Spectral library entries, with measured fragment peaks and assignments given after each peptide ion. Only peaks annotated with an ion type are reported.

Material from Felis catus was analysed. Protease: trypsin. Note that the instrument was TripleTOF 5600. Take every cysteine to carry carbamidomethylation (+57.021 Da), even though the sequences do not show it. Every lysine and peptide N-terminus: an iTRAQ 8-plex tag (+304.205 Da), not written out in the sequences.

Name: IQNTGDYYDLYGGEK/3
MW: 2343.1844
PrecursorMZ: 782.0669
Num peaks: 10
136.0765 100 Imm-Y
305.2080 33 cleaved tag
418.3011 40 b1
451.3248 31 y1
546.3524 34 b2
660.3889 22 b3
694.3968 46 y4
761.4357 20 b4
933.4819 32 b6
1374.6331 37 b9
Confidence: almost certain

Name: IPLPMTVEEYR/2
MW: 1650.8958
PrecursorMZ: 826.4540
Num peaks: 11
175.1191 8 y1
330.1486 4 int(PMT)
338.1858 11 y2
390.2983 13 a1
418.2946 73 b1
467.2267 6 y3
558.2589 4 int(PMTVE)
796.3751 4 y6
1007.4535 4 y8-NH3
1024.4664 8 y8
1234.6156 100 y10
Confidence: almost certain